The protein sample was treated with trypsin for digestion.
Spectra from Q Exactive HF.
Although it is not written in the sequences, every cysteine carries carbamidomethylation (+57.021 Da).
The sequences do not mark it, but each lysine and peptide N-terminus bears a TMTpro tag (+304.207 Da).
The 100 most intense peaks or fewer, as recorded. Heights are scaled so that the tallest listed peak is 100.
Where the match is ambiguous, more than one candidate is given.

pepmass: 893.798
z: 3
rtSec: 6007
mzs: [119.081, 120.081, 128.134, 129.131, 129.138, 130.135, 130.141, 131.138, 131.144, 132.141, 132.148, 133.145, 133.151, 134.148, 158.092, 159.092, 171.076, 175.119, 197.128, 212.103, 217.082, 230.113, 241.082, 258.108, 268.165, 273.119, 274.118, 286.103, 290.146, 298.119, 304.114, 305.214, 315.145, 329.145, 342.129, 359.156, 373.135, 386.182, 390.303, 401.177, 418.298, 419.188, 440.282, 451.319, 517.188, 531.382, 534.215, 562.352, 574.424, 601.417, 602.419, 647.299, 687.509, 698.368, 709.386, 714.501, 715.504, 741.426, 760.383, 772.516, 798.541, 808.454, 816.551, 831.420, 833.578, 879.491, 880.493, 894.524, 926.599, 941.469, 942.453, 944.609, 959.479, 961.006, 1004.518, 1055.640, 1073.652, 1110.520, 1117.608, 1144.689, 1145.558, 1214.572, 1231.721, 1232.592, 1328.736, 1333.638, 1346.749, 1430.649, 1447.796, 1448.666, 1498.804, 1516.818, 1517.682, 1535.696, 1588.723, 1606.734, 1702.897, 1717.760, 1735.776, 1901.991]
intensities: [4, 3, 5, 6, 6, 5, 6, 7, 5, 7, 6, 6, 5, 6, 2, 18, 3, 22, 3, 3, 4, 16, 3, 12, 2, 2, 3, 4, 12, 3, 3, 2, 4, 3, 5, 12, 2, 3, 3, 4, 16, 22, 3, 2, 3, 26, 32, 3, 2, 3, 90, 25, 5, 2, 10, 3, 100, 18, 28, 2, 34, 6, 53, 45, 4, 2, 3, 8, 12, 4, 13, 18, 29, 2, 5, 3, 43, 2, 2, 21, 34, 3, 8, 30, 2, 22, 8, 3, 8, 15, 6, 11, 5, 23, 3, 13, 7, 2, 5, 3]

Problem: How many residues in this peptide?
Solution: Residue count: 21.

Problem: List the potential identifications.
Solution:
1. LLAITQEASDTSWQALIDEDR	0.99

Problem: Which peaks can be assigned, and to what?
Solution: 128.13 tag reporter, 129.13 tag reporter, 129.14 tag reporter, 130.14 tag reporter, 130.14 tag reporter, 131.14 tag reporter, 131.14 tag reporter, 132.14 tag reporter, 132.15 tag reporter, 133.15 tag reporter, 133.15 tag reporter, 134.15 tag reporter, 158.09 y1-NH3, 159.09 imm. W, 175.12 y1, 212.10 int TQ-H2O, 217.08 int DT, 230.11 int TQ, 258.11 int QE, 273.12 y2-NH3, 274.12 int SW, 286.10 int SDT-H2O, 290.15 y2, 304.11 int SDT, 305.21 cleaved tag, 315.15 y5-H2O^2, 329.15 int QEA, 359.16 int TQE, 386.18 int WQA, 390.30 a1, 401.18 y3-H2O, 418.30 b1, 419.19 y3, 517.19 y4-NH3, 531.38 b2, 534.22 y4, 574.42 a3, 602.42 b3, 647.30 y5, 687.51 a4, 715.50 b4, 760.38 y6, 798.54 b5-H2O, 816.55 b5, 831.42 y7, 926.60 b6-H2O, 941.47 y8-H2O, 942.45 y8-NH3, 944.61 b6, 959.48 y8, 1055.64 b7-H2O, 1073.65 b7, 1144.69 b8, 1145.56 y9, 1214.57 y10-H2O, 1231.72 b9, 1232.59 y10, 1328.74 b10-H2O, 1333.64 y11, 1346.75 b10, 1430.65 y12-H2O, 1447.80 b11, 1448.67 y12, 1516.82 b12-H2O, 1517.68 y13-H2O, 1535.70 y13, 1588.72 y14-H2O, 1606.73 y14, 1702.90 b13-H2O, 1717.76 y15-H2O, 1735.78 y15, 1901.99 b15-H2O

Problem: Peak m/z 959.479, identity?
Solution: m/z 959.479 = y8; the last 8 residues (QALIDEDR), charge 1+.